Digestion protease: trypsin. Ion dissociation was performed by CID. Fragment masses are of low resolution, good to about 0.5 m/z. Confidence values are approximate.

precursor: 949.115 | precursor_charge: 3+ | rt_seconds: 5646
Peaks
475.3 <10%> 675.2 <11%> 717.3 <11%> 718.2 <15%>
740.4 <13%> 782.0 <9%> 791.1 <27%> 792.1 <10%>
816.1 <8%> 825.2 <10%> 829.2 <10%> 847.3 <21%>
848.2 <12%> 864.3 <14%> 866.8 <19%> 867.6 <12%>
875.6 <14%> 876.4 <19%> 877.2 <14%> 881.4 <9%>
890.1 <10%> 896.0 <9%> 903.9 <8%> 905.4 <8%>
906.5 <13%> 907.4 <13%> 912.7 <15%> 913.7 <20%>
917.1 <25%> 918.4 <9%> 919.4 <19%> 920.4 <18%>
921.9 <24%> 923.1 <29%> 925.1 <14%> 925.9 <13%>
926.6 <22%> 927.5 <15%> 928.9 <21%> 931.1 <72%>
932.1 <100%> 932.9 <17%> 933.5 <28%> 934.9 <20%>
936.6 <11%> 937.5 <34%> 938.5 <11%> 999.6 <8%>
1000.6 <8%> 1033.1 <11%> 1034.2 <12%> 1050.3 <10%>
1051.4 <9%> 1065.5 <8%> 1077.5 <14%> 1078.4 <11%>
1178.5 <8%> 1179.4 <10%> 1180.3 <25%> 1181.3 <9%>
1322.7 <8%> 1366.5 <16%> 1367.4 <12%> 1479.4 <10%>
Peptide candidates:
1) MADDDGLEWFSVITSTQPSFTELAGK (high)
Share of listed intensity explained: 20%
Backbone bonds with an ion: 8 of 25
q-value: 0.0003
Measured neutral mass: 2844.323 Da
Stretches of unproven order: M1-L7, S11-T14, P18-K26
What each peak is:
- y9++, 475.3
- y10, 1077.5
- y11, 1178.5
- b7, 718.2
- b8, 847.3
- b9, 1033.1
- b10, 1180.3
- b14++, 791.1
- b8-H2O, 829.2
- y14++ or b13++, 740.4
- b12 or y13, 1366.5
- b13 or y14, 1479.4
- b8 13C, 848.2
- y10 13C, 1078.4
- b10 13C, 1181.3